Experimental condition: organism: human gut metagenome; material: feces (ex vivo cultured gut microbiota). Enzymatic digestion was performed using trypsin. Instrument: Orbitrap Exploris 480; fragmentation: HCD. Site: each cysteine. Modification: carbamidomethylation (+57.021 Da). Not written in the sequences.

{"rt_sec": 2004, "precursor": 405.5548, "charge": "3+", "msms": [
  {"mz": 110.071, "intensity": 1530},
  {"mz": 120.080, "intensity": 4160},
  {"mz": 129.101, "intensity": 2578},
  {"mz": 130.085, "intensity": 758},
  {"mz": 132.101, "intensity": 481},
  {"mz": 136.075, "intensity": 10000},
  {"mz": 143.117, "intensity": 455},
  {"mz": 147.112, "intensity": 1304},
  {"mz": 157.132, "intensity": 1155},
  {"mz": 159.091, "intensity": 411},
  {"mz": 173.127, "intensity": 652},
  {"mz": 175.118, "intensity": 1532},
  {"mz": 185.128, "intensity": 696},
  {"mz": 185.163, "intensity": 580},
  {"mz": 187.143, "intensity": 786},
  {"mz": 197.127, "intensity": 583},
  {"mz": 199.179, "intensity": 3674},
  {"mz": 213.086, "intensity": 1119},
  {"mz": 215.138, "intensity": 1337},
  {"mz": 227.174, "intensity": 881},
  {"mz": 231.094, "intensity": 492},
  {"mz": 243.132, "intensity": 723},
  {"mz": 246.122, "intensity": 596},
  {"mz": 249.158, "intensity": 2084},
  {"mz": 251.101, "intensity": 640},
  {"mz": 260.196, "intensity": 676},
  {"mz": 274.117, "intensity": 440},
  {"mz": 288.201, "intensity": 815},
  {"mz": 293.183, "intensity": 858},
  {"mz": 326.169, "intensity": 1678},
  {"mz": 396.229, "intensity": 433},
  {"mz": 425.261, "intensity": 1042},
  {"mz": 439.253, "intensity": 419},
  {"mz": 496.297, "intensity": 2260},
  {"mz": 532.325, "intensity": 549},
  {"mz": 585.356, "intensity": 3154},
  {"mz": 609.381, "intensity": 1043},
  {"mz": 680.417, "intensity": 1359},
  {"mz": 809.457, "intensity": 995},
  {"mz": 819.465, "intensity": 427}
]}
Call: YLEEALAHIR (0.99)
Chemical formula: C55H87N15O16; Calculated mass: 1213.6455 Da; Precursor mass error: -2.4 ppm; Bonds covered: 7 of 9; Order taken from the database: Y1-E3
Identified fragments: 175.118: y(1) | 288.201: y(2) | 425.261: y(3) | 496.297: y(4) | 609.381: y(5) | 680.417: y(6) | 809.457: y(7) | 396.229: y(7)-H2O 2+ | 249.158: a(2) | 157.132: internal AL-CO | 185.128: internal AL | 215.138: internal LE-CO | 243.132: internal LE | 110.071: imm(H) | 136.075: imm(Y)